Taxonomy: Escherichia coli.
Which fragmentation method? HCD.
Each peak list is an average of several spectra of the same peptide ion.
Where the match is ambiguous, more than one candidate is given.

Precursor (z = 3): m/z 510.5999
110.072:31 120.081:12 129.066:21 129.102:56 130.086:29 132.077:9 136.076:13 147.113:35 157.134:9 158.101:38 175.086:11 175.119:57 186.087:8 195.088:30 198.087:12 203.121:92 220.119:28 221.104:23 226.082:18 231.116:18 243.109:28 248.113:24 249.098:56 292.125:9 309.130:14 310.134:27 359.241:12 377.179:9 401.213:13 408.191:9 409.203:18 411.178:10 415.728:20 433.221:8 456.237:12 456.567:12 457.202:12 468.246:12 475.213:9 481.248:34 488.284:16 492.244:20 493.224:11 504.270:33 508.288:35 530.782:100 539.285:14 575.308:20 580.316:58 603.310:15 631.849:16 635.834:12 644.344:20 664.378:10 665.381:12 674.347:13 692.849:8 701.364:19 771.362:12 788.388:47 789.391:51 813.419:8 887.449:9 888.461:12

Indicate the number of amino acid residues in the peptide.
Residues: 14.

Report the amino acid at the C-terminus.
R = arginine.

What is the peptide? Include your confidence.
GANQVVMGEREIAR [99%]

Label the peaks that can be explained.
- y1 +R, 175.119
- y3 +IA, 359.241
- y4 +E, 488.284
- y7++ +GER, 415.728
- y8++ +M, 481.248
- y9++ +V, 530.782
- y10++ +V, 580.316
- y11++ +Q, 644.344
- y12++ +N, 701.364
- b2 +GA, 129.066
- b3 +N, 243.109
- y7-NH3, 813.419
- y11-NH3++, 635.834
- y12-NH3++, 692.849
- b3-NH3, 226.082

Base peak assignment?
The ion observed at m/z 530.782 is y9++. It represents the last 9 residues (VMGEREIAR), charge 2+.

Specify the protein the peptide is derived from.
Putative cation/proton antiporter YbaL (ybaL, P39830), residues 528 to 541.